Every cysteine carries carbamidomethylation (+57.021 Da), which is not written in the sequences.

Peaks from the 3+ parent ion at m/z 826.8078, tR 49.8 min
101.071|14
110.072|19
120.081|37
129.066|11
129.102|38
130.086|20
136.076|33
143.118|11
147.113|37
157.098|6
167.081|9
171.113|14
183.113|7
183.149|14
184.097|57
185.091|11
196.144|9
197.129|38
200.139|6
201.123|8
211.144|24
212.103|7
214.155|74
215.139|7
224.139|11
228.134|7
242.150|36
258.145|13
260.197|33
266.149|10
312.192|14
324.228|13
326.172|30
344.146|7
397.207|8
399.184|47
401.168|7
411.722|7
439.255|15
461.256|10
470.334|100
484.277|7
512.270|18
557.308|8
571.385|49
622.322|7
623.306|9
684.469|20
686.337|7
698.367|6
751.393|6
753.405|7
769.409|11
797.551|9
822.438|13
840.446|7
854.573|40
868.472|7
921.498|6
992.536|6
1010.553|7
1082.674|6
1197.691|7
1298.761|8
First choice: QLPSVDISVAVATDK[Succinyl]GLITPIIK (confidence 99%)
Mods: succinylation on K15
Formula: C112H192N26O36
Precursor error: +0.9 ppm
Backbone bonds with an ion: 12 of 22
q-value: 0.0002
From protein: Pyruvate dehydrogenase protein X component, mitochondrial (Pdhx, Q8BKZ9)
Protein positions: 357-379
Species: Mus musculus
Measured neutral mass: 2477.402 Da
Residues whose order the peaks leave open: Q1-L2, P3-S8, V9-A10, V11-A12, T13-D14, P20-I21
Fragment matches:
- 470.334: y4
- 214.155: a2
- 571.385: y5
- 854.573: y8
- 129.102: y1-H2O
- 197.129: IT-H2O internal
- 147.113: y1
- 242.150: b2
- 260.197: y2
- 211.144: LP internal
- 684.469: y6
- 130.086: y1-NH3
- 512.270: PSVDI internal
- 171.113: VA internal
- 183.149: LP-CO internal
- 101.071: a1
- 312.192: ITP internal
- 324.228: PII internal
- 258.145: SVA internal
- 822.438: b8-H2O
- 224.139: b2-H2O
- 185.091: PS internal
- 143.118: VA-CO internal
- 797.551: y7
- 623.306: b6-NH3
- 167.081: PS-H2O internal
- 201.123: IS internal
- 1298.761: y11
- 840.446: b8
- 344.146: DK[Succinyl] internal
- 1010.553: b10
- 622.322: b6-H2O
- 183.113: IS-H2O internal
- 401.168: DK[Succinyl]G internal
- 215.139: IT internal
- 157.098: PS-CO internal
- 992.536: b10-H2O
- 921.498: b9-H2O
- 1082.674: y9

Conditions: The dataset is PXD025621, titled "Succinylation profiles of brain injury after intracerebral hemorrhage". The sample was prepared from Mus musculus. Recorded for this sample: strain: C57BL/6; material: brain tissue; treatment: sham (saline injection); time: 3 days after surgery; extract: succinyllysine-enriched peptides. Proteins were proteolysed with trypsin. These are HCD spectra acquired on Q Exactive HF.